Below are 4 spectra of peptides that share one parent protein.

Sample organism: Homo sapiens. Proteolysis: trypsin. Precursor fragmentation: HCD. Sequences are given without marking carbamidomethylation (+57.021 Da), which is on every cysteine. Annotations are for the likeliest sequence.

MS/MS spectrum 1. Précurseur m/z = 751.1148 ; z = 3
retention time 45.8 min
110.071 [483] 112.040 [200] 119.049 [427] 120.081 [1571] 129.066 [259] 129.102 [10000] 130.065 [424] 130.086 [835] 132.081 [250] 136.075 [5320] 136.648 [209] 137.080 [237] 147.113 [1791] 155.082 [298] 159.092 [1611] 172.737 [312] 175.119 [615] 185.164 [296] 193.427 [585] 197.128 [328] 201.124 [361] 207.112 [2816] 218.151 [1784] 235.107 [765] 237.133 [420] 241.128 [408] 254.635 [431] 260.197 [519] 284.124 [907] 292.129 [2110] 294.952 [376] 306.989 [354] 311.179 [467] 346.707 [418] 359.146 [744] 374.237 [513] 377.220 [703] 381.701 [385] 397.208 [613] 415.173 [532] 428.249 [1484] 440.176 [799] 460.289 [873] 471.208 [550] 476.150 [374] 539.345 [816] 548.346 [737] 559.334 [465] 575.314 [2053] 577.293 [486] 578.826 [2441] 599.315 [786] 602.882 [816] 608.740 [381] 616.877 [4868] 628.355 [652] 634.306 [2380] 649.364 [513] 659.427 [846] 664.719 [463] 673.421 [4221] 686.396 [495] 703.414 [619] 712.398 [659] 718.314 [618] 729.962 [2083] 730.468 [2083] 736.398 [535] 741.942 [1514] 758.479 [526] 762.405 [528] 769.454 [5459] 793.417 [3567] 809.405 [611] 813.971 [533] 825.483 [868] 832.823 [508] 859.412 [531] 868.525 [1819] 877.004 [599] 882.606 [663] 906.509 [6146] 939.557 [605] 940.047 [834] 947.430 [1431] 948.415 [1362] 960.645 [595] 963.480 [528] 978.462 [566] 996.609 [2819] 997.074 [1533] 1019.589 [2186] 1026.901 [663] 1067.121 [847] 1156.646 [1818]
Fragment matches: 147.113 [y1 +K] | 260.197 [y2 +I] | 374.237 [y3 +N] | 649.364 [y5 +FQ] | 736.398 [y6 +S] | 793.417 [y7 +G] | 397.208 [y7^2] | 906.509 [y8 +L] | 1019.589 [y9 +I] | 1156.646 [y10 +H] | 578.826 [y10^2] | 628.355 [y11^2 +V] | 741.942 [y13^2 +VK] | 769.454 [b7] | 868.525 [b8 +V] | 996.609 [b9 +K] | 548.346 [b10^2 +V] | 616.877 [b11^2 +H] | 673.421 [b12^2 +I] | 729.962 [b13^2 +L] | 758.479 [b14^2 +G] | 939.557 [b17^2 +SFQ] | 129.102 [y1-H2O] | 130.086 [y1-NH3] | 1067.121 [y19-NH3^2] | 241.128 [b2-NH3] | 539.345 [b10-H2O^2] | 207.112 [internal-SF-CO] | 235.107 [internal-SF] | 237.133 [internal-VH] | 292.129 [internal-GSF] | 110.071 [imm. H] | 120.081 [imm. F] | 730.468 [b13^2+i]
Plausible peptides:
* TRIVLADVKVHILGSFQNIK (99%)

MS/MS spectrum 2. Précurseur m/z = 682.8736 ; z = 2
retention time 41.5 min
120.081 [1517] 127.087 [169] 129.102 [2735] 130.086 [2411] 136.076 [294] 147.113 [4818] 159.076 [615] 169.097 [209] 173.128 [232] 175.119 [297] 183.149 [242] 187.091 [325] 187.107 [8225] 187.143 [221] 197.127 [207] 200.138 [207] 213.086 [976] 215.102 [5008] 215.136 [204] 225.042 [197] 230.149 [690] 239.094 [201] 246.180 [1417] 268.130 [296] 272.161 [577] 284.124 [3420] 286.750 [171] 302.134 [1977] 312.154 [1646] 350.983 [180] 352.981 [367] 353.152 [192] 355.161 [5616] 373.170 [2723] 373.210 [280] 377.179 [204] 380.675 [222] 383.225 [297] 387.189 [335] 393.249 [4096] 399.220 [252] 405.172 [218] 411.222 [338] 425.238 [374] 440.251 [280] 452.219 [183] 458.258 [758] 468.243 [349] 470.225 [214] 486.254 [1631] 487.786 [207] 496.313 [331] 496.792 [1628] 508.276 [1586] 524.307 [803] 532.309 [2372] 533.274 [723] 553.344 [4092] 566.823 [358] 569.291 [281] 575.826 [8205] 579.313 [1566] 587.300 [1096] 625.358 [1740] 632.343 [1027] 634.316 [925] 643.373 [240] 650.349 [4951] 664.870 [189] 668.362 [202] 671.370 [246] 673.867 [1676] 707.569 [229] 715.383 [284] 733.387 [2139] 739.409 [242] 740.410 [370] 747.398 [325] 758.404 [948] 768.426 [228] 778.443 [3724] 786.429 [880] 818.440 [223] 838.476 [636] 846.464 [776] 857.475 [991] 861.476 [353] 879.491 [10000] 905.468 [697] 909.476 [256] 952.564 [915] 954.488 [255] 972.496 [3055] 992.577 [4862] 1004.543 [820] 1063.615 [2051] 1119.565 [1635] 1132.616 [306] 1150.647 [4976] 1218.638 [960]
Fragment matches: 147.113 [y1 +K] | 246.180 [y2 +V] | 393.249 [y3 +F] | 508.276 [y4 +D] | 579.313 [y5 +A] | 650.349 [y6 +A] | 778.443 [y7 +K] | 879.491 [y8 +T] | 440.251 [y8^2] | 992.577 [y9 +L] | 496.792 [y9^2] | 1063.615 [y10 +A] | 532.309 [y10^2] | 1150.647 [y11 +S] | 575.826 [y11^2] | 625.358 [y12^2 +V] | 215.102 [b2 +DV] | 302.134 [b3 +S] | 373.170 [b4 +A] | 486.254 [b5 +L] | 587.300 [b6 +T] | 786.429 [b8 +KA] | 857.475 [b9 +A] | 972.496 [b10 +D] | 1119.565 [b11 +F] | 1218.638 [b12 +V] | 129.102 [y1-H2O] | 130.086 [y1-NH3] | 632.343 [y6-H2O] | 861.476 [y8-H2O] | 487.786 [y9-H2O^2] | 566.823 [y11-H2O^2] | 284.124 [b3-H2O] | 355.161 [b4-H2O] | 468.243 [b5-H2O] | 569.291 [b6-H2O] | 768.426 [b8-H2O] | 954.488 [b10-H2O] | 187.107 [a2] | 458.258 [a5] | 673.867 [precursor-H2O^2] | 159.076 [internal-SA] | 200.138 [internal-KA] | 230.149 [internal-TK] | 272.161 [internal-SAL] | 373.210 [internal-SALT] | 120.081 [imm. F]
Plausible peptides:
* DVSALTKAADFVK (99%)

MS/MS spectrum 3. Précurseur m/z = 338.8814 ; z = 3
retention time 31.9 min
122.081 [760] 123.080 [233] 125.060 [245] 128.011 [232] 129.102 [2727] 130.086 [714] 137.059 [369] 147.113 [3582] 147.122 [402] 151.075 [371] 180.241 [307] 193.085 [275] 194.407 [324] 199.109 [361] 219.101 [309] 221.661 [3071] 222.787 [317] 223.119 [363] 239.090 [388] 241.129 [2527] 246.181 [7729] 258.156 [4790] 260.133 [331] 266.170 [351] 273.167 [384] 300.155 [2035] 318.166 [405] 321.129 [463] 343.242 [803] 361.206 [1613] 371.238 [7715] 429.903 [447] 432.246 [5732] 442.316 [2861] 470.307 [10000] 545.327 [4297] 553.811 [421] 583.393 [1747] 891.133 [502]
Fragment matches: 147.113 [y1 +K] | 246.181 [y2 +V] | 361.206 [y3 +D] | 432.246 [y4 +A] | 545.327 [y5 +L] | 273.167 [y5^2] | 258.156 [b2 +TR] | 371.238 [b3 +I] | 470.307 [b4 +V] | 583.393 [b5 +L] | 129.102 [y1-H2O] | 130.086 [y1-NH3] | 241.129 [b2-NH3] | 343.242 [a3] | 442.316 [a4] | 300.155 [internal-LAD]
Plausible peptides:
* TRIVLADVK (99%)

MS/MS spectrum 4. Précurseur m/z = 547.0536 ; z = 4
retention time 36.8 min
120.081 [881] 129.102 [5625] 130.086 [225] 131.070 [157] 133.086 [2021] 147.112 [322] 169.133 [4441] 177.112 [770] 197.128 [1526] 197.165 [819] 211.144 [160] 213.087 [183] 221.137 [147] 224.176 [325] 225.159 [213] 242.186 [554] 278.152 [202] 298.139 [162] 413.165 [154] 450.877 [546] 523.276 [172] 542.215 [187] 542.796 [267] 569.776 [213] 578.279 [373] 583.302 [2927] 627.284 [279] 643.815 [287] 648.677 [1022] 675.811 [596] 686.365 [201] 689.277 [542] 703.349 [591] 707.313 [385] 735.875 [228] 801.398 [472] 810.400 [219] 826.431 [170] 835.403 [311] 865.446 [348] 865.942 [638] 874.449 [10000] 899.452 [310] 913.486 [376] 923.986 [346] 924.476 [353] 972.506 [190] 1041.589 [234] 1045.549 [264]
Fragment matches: 147.112 [y1 +K] | 278.152 [y2 +M] | 578.279 [y4 +NW] | 707.313 [y5 +E] | 835.403 [y6 +K] | 1045.549 [y8 +PL] | 523.276 [y8^2] | 874.449 [y14^2] | 583.302 [y14^3] | 923.986 [y15^2 +V] | 972.506 [y16^2 +P] | 648.677 [y16^3] | 686.365 [y17^3 +I] | 242.186 [b2 +KI] | 129.102 [y1-H2O] | 130.086 [y1-NH3] | 865.446 [y14-H2O^2] | 865.942 [y14-NH3^2] | 224.176 [b2-H2O] | 225.159 [b2-NH3] | 211.144 [b4-NH3^2] | 542.796 [precursor-NH3^4] | 169.133 [internal-PV-CO] | 197.128 [internal-PV] | 703.349 [internal-PANRYT]
Plausible peptides:
* KIPVPANRYTPLKENWMK (99%)

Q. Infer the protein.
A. RNA-binding protein PNO1 (PNO1, Q9NRX1).

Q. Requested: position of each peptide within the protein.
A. KIPVPANRYTPLKENWMK (77-94), DVSALTKAADFVK (126-138), TRIVLADVK (200-208), TRIVLADVKVHILGSFQNIK (200-219).

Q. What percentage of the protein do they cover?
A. The coverage comes to 51 of 252 residues, or 20%.